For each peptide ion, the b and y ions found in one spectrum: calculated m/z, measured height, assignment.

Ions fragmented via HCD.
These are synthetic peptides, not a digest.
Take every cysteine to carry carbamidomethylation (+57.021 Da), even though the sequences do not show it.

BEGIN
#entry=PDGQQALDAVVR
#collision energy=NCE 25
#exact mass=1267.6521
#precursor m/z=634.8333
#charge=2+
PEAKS
#1 175.119 : 19.0 y1
#2 213.087 : 40.0 b2
#3 270.108 : 16.0 b3
#4 274.187 : 17.0 y2
#5 373.256 : 11.0 y3
#6 398.167 : 52.0 b4
#7 444.293 : 48.0 y4
#8 500.283 : 2.0 y9++
#9 526.226 : 32.0 b5
#10 528.793 : 5.0 y10++
#11 559.320 : 52.0 y5
#12 586.307 : 5.0 y11++
#13 597.263 : 26.0 b6
#14 672.404 : 72.0 y6
#15 710.347 : 14.0 b7
#16 743.441 : 100.0 y7
#17 825.374 : 24.0 b8
#18 871.500 : 77.0 y8
#19 896.411 : 6.0 b9
#20 995.479 : 8.0 b10
#21 999.558 : 9.0 y9
#22 1056.580 : 51.0 y10
#23 1094.548 : 7.0 b11
#24 1171.607 : 30.0 y11
END

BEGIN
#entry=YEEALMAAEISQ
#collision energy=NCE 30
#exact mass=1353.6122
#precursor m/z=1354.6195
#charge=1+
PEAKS
#1 147.076 : 13.0 y1
#2 234.108 : 39.0 y2
#3 293.113 : 64.0 b2
#4 347.193 : 7.0 y3
#5 422.156 : 70.0 b3
#6 493.193 : 100.0 b4
#7 606.277 : 70.0 b5
#8 737.317 : 47.0 b6
#9 749.350 : 9.0 y7
#10 808.355 : 60.0 b7
#11 879.392 : 48.0 b8
#12 1008.434 : 41.0 b9
END

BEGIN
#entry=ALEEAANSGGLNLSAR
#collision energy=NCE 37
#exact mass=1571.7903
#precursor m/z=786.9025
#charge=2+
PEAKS
#1 175.119 : 40.0 y1
#2 185.128 : 100.0 b2
#3 246.156 : 15.0 y2
#4 314.171 : 34.0 b3
#5 333.188 : 42.0 y3
#6 443.214 : 21.0 b4
#7 446.272 : 22.0 y4
#8 514.251 : 9.0 b5
#9 560.315 : 29.0 y5
#10 585.288 : 3.0 b6
#11 673.399 : 11.0 y6
#12 730.421 : 23.0 y7
#13 787.442 : 69.0 y8
#14 874.474 : 66.0 y9
#15 988.517 : 80.0 y10
#16 1059.554 : 72.0 y11
#17 1130.591 : 45.0 y12
#18 1259.634 : 19.0 y13
#19 1388.676 : 9.0 y14
END

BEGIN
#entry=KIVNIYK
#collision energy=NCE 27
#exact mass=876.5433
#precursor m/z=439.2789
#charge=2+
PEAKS
#1 147.113 : 28.0 y1
#2 242.186 : 6.0 b2
#3 310.176 : 29.0 y2
#4 341.255 : 3.0 b3
#5 423.260 : 8.0 y3
#6 455.298 : 4.0 b4
#7 537.303 : 18.0 y4
#8 568.382 : 20.0 b5
#9 636.372 : 100.0 y5
#10 731.445 : 10.0 b6
#11 749.456 : 83.0 y6
END

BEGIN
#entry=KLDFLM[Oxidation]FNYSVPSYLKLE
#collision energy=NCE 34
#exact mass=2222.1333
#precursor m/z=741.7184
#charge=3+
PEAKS
#1 148.060 : 11.0 y1
#2 242.186 : 20.0 b2
#3 261.145 : 7.0 y2
#4 357.213 : 7.0 b3
#5 382.704 : 8.0 b6++
#6 389.239 : 35.0 y3
#7 425.239 : 100.0 y7++
#8 502.324 : 13.0 y4
#9 504.282 : 7.0 b4
#10 513.260 : 4.0 b8++
#11 594.792 : 12.0 b9++
#12 617.366 : 18.0 b5
#13 638.308 : 3.0 b10++
#14 656.843 : 1.0 y11++
#15 665.387 : 15.0 y5
#16 752.419 : 22.0 y6
#17 764.401 : 24.0 b6
#18 849.472 : 81.0 y7
#19 911.470 : 10.0 b7
#20 948.540 : 5.0 y8
#21 1025.512 : 18.0 b8
#22 1035.572 : 3.0 y9
#23 1188.576 : 4.0 b9
#24 1275.608 : 6.0 b10
#25 1374.676 : 4.0 b11
END

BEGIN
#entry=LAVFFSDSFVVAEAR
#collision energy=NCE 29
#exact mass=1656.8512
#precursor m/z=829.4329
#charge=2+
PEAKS
#1 175.119 : 4.0 y1
#2 185.128 : 47.0 b2
#3 246.156 : 13.0 y2
#4 284.197 : 51.0 b3
#5 375.199 : 9.0 y3
#6 431.265 : 15.0 b4
#7 446.236 : 22.0 y4
#8 545.304 : 22.0 y5
#9 578.334 : 6.0 b5
#10 614.304 : 3.0 y11++
#11 644.373 : 19.0 y6
#12 665.366 : 2.0 b6
#13 687.838 : 6.0 y12++
#14 737.372 : 3.0 y13++
#15 780.393 : 2.0 b7
#16 791.441 : 15.0 y7
#17 867.425 : 2.0 b8
#18 878.473 : 25.0 y8
#19 993.500 : 32.0 y9
#20 1014.493 : 2.0 b9
#21 1080.532 : 100.0 y10
#22 1113.562 : 3.0 b10
#23 1227.600 : 83.0 y11
#24 1374.669 : 54.0 y12
#25 1473.737 : 6.0 y13
#26 1544.774 : 1.0 y14
END

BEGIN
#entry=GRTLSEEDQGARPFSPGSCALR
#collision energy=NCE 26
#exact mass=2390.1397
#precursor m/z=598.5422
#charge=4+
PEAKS
#1 175.119 : 5.0 y1
#2 214.130 : 3.0 b2
#3 260.139 : 2.0 y4++
#4 288.203 : 3.0 y2
#5 303.655 : 5.0 y5++
#6 322.672 : 2.0 b6++
#7 332.166 : 2.0 y6++
#8 359.240 : 9.0 y3
#9 380.692 : 91.0 y7++
#10 387.193 : 6.0 b7++
#11 424.208 : 5.0 y8++
#12 428.262 : 14.0 b4
#13 444.707 : 13.0 b8++
#14 501.921 : 4.0 y14+++
#15 508.736 : 3.0 b9++
#16 515.294 : 11.0 b5
#17 519.271 : 14.0 y4
#18 540.263 : 1.0 y15+++
#19 583.278 : 1.0 y16+++
#20 606.303 : 13.0 y5
#21 624.319 : 5.0 y11++
#22 644.336 : 31.0 b6
#23 650.816 : 9.0 b12++
#24 659.838 : 12.0 y12++
#25 663.324 : 29.0 y6
#26 688.349 : 100.0 y13++
#27 692.997 : 1.0 y19+++
#28 752.378 : 30.0 y14++
#29 760.377 : 30.0 y7
#30 772.876 : 19.0 b14++
#31 773.379 : 36.0 b7
#32 809.891 : 27.0 y15++
#33 816.392 : 77.0 b15++
#34 847.409 : 2.0 y8
#35 874.413 : 5.0 y16++
#36 888.406 : 18.0 b8
#37 893.429 : 10.0 b17++
#38 936.945 : 2.0 b18++
#39 1091.530 : 2.0 y10
END

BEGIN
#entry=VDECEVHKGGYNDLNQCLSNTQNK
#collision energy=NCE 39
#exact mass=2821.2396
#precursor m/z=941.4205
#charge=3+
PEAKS
#1 147.113 : 28.0 y1
#2 215.103 : 100.0 b2
#3 261.156 : 100.0 y2
#4 344.145 : 46.0 b3
#5 389.214 : 20.0 y3
#6 490.262 : 53.0 y4
#7 504.176 : 14.0 b4
#8 604.305 : 33.0 y5
#9 633.218 : 29.0 b5
#10 691.337 : 87.0 y6
#11 694.799 : 14.0 b12++
#12 732.287 : 15.0 b6
#13 752.312 : 24.0 b13++
#14 804.421 : 39.0 y7
#15 869.346 : 27.0 b7
#16 964.452 : 44.0 y8
#17 997.441 : 21.0 b8
#18 1092.510 : 9.0 y9
#19 1206.553 : 15.0 y10
#20 1388.590 : 9.0 b12
#21 1503.617 : 10.0 b13
END